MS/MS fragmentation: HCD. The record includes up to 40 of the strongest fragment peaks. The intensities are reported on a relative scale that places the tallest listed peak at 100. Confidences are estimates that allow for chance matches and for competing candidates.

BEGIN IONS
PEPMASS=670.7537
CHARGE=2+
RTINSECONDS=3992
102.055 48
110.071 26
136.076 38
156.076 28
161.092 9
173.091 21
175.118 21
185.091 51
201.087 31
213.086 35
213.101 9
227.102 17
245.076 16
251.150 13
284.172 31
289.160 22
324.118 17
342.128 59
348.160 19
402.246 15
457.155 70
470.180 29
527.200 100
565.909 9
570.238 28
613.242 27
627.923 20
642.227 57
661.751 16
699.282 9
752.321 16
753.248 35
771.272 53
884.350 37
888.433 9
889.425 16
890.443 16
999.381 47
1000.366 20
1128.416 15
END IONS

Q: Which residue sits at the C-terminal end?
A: Histidine, i.e. H.

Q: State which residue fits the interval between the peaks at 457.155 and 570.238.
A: Spacing 113.083 -> leucine or isoleucine (L/I), residue mass 113.084.

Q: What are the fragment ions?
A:
m/z 527.200: y5
m/z 457.155: b4
m/z 342.128: b3
m/z 642.227: y6
m/z 771.272: y7
m/z 185.091: a2
m/z 102.055: imm(E)
m/z 999.381: y9
m/z 884.350: y8
m/z 213.086: b2
m/z 470.180: y4
m/z 156.076: y1
m/z 570.238: b5
m/z 613.242: y11++
m/z 110.071: imm(H)
m/z 324.118: b3-H2O
m/z 227.102: int PE
m/z 245.076: int ED
m/z 661.751: prec-H2O++
m/z 1128.416: b10
m/z 699.282: b6

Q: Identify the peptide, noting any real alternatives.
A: DPEDLEDGPC[Carbamidomethyl]GH
Posterior probability: 0.99
Close rivals: n/a